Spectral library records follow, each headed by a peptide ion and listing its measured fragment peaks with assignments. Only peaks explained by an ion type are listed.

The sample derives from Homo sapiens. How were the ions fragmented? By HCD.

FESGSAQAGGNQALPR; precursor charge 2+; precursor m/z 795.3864
1) 120.083 ... 188 F immonium
2) 175.116 ... 85 y1
3) 200.100 ... 54 internal AQ
4) 214.079 ... 58 internal SGS-H2O
5) 232.092 ... 73 internal SGS
6) 249.123 ... 344 a2
7) 255.142 ... 65 y2-NH3
8) 272.171 ... 604 y2
9) 274.100 ... 35 internal ESG
10) 277.118 ... 362 b2
11) 303.130 ... 84 internal SGSA
12) 346.137 ... 41 b3-H2O
13) 364.147 ... 52 b3
14) 385.255 ... 170 y3
15) 403.158 ... 42 b4-H2O
16) 456.292 ... 137 y4
17) 490.191 ... 71 b5-H2O
18) 508.201 ... 40 b5
19) 561.228 ... 58 b6-H2O
20) 579.239 ... 45 b6
21) 584.350 ... 94 y5
22) 698.390 ... 71 y6
23) 755.414 ... 199 y7
24) 812.436 ... 999 y8
25) 866.445 ... 45 y9-NH3
26) 883.473 ... 972 y9
27) 994.504 ... 187 y10-NH3
28) 1011.531 ... 571 y10
29) 1065.537 ... 41 y11-NH3
30) 1082.567 ... 480 y11
31) 1169.600 ... 182 y12
32) 1226.620 ... 214 y13
33) 1295.630 ... 59 y14-H2O
34) 1313.653 ... 509 y14
Confidence in the match: very strong, 99%

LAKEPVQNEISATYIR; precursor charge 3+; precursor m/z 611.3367
1) 136.076 ... 33 Y immonium
2) 157.134 ... 97 a2
3) 169.134 ... 53 internal PV-CO
4) 175.120 ... 70 y1
5) 185.129 ... 79 b2
6) 197.129 ... 56 internal PV
7) 200.140 ... 28 internal AK
8) 216.099 ... 35 internal NE-CO
9) 226.083 ... 58 internal NE-H2O
10) 243.109 ... 33 internal QN
11) 244.094 ... 70 internal NE
12) 288.204 ... 28 y2
13) 313.224 ... 28 b3
14) 325.187 ... 42 internal PVQ
15) 424.258 ... 33 b4-H2O
16) 432.237 ... 30 b8-NH3++
17) 440.751 ... 54 b8++
18) 442.267 ... 102 b4
19) 451.267 ... 66 y3
20) 505.272 ... 82 b9++
21) 552.316 ... 165 y4
22) 568.272 ... 62 internal PVQNE
23) 588.805 ... 33 y10-H2O++
24) 623.352 ... 213 y5
25) 638.389 ... 78 b6
26) 681.357 ... 26 internal PVQNEI
27) 692.378 ... 45 y6-H2O
28) 693.364 ... 27 y6-NH3
29) 695.876 ... 34 y12++
30) 696.372 ... 44 y12++ 13C
31) 710.385 ... 999 y6
32) 766.448 ... 72 b7
33) 823.470 ... 390 y7
34) 859.958 ... 35 y15++
35) 880.492 ... 47 b8
36) 952.514 ... 75 y8
37) 992.511 ... 43 b9-NH3
38) 1009.534 ... 124 b9
39) 1066.555 ... 111 y9
Confidence in the match: very strong, 99%

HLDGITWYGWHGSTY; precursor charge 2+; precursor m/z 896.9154
1) 110.073 ... 828 H immonium
2) 136.077 ... 73 Y immonium
3) 159.093 ... 109 W immonium
4) 195.089 ... 115 internal HG
5) 223.157 ... 778 a2
6) 251.152 ... 999 b2
7) 282.122 ... 48 internal HGS
8) 324.149 ... 53 internal WH
9) 348.169 ... 261 b3-H2O
10) 366.181 ... 206 b3
11) 381.171 ... 53 internal GWH
12) 423.202 ... 133 b4
13) 508.292 ... 236 a5
14) 536.287 ... 325 b5
15) 546.236 ... 89 y5-H2O
16) 564.245 ... 511 y5
17) 619.326 ... 106 b6-H2O
18) 637.338 ... 114 b6
19) 683.826 ... 118 b11++
20) 712.338 ... 153 b12++
21) 746.845 ... 78 b13-H2O++
22) 750.325 ... 81 y6
23) 755.851 ... 135 b13++
24) 797.373 ... 87 b14-H2O++
25) 797.872 ... 109 b14-H2O++ 13C
26) 806.381 ... 85 b14++
27) 807.348 ... 270 y7
28) 823.416 ... 129 b7
29) 887.908 ... 123 precursor-H2O++
30) 888.406 ... 181 precursor-NH3++
31) 970.412 ... 204 y8
32) 986.477 ... 97 b8
33) 1043.501 ... 137 b9
34) 1156.498 ... 154 y9
35) 1229.585 ... 281 b10
36) 1257.543 ... 243 y10
37) 1427.648 ... 134 y12
38) 1542.679 ... 353 y13
39) 1655.769 ... 99 y14
Confidence in the match: very strong, 99%

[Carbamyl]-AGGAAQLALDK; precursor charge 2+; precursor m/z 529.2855
1) 101.071 ... 123 Q immonium
2) 115.050 ... 633 b1
3) 129.066 ... 286 internal GA
4) 129.102 ... 282 y1-H2O
5) 130.086 ... 65 y1-NH3
6) 147.113 ... 211 y1
7) 172.071 ... 461 b2
8) 185.128 ... 104 internal LA
9) 186.087 ... 392 internal GGA
10) 200.103 ... 123 internal AQ
11) 229.093 ... 999 b3
12) 257.124 ... 249 internal GGAA
13) 262.139 ... 364 y2
14) 300.130 ... 449 b4
15) 313.187 ... 82 internal AQL
16) 328.161 ... 79 internal GAAQ
17) 371.167 ... 120 b5
18) 375.223 ... 273 y3
19) 379.724 ... 72 y7++
20) 384.224 ... 82 internal AAQL
21) 446.261 ... 361 y4
22) 559.345 ... 388 y5
23) 612.305 ... 72 b7
24) 670.376 ... 141 y6-NH3
25) 687.403 ... 385 y6
26) 758.440 ... 987 y7
27) 829.477 ... 231 y8
28) 886.499 ... 237 y9
29) 943.520 ... 784 y10
Confidence in the match: very strong, 99%

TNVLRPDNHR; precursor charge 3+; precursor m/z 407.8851
1) 110.072 ... 101 H immonium
2) 112.087 ... 55 R-NH3 immonium
3) 156.593 ... 44 y2++
4) 157.108 ... 68 y1-H2O
5) 158.093 ... 105 y1-NH3
6) 175.119 ... 814 y1
7) 198.087 ... 50 b2-H2O
8) 199.071 ... 70 b2-NH3
9) 205.100 ... 43 y3-NH3++
10) 216.097 ... 563 b2
11) 270.192 ... 88 internal LR
12) 312.178 ... 96 y2
13) 319.653 ... 103 y5++
14) 369.259 ... 85 internal VLR
15) 389.191 ... 81 y6-NH3++
16) 397.702 ... 304 y6++
17) 426.221 ... 692 y3
18) 454.247 ... 656 y7++
19) 482.270 ... 171 internal LRPD
20) 495.272 ... 66 y8-NH3++
21) 503.781 ... 999 y8++
22) 541.251 ... 69 y4
23) 552.291 ... 389 y9-NH3++
24) 560.804 ... 227 y9++
25) 638.298 ... 567 y5
Confidence in the match: very strong, 99%